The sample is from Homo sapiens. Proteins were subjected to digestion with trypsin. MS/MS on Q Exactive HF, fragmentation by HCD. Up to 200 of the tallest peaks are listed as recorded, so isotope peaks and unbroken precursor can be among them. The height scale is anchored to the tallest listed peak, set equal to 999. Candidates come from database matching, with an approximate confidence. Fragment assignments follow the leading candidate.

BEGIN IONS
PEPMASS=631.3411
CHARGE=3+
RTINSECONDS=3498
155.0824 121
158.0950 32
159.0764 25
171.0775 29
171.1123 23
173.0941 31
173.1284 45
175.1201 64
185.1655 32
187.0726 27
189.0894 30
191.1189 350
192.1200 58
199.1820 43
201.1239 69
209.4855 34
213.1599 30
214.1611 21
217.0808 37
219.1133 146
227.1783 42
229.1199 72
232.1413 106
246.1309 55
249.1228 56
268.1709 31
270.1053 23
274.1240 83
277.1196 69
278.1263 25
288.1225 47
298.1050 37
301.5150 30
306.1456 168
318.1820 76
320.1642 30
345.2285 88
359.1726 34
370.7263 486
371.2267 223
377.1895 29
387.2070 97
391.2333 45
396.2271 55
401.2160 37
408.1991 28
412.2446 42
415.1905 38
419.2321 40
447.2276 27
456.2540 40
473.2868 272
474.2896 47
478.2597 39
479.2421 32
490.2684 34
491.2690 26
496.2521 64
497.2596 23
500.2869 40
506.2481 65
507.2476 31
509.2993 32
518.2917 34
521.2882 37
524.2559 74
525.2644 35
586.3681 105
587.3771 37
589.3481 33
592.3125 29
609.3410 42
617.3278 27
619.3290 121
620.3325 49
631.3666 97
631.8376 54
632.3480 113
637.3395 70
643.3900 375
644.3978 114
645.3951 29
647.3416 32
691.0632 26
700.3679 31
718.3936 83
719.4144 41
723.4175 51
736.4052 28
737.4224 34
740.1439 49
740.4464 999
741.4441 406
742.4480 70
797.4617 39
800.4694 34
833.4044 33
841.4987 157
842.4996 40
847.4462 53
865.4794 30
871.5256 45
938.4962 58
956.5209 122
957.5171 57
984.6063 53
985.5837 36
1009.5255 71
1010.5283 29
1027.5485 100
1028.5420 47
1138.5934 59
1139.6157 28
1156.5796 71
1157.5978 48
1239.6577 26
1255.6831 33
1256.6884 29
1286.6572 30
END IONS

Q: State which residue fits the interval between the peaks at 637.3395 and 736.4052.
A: The gap comes to 99.0657. The residue that fits is valine (V), residue mass 99.0684.

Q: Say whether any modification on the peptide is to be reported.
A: No reportable modification.

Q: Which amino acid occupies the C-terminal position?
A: Residue: arginine (R).

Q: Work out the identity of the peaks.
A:
740.4464: y7
370.7263: y7 2+
741.4441: y7 isotope
643.3900: y6
191.1189: a2
473.2868: y4
371.2267: y7 2+ isotope
306.1456: int FTG
841.4987: y8
219.1133: b2
956.5209: y9
619.3290: b6-H2O
155.0824: int PG
644.3978: y6 isotope
232.1413: y2
586.3681: y5
1027.5485: y10
345.2285: y3
718.3936: b7-H2O
318.1820: int GFI
524.2559: b5
229.1199: int VE
1009.5255: y10-H2O
1156.5796: y11
742.4480: y7 2nd isotope
637.3395: b6
201.1239: int VE-CO
506.2481: b5-H2O
175.1201: y1
1138.5934: y11-H2O
938.4962: y9-H2O
192.1200: a2 isotope
957.5171: y9 isotope
249.1228: int FT
396.2271: int PGIQ
847.4462: b8-H2O
723.4175: y7-NH3
620.3325: b6-H2O isotope
288.1225: int ADT
474.2896: y4 isotope
412.2446: y8-H2O 2+
609.3410: a6
419.2321: int TGFI
456.2540: y4-NH3
842.4996: y8 isotope
587.3771: y5 isotope
525.2644: b5 isotope
359.1726: b4-H2O
1255.6831: y12
158.0950: y1-NH3
185.1655: int IV-CO
507.2476: b5-H2O isotope
213.1599: int IV
320.1642: b3
1256.6884: y12 isotope
377.1895: b4
1010.5283: y10-H2O isotope
645.3951: y6 2nd isotope
736.4052: b7
187.0726: int AD
159.0764: int TG
171.1123: int GI

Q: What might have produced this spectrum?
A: AFTGFIVEADTPGIQIGR
Assignment confidence: firm
Next best: none in contention

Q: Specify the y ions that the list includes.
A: y1, y2, y3, y4, y5, y6, y7, y8, y9, y10, y11 and y12.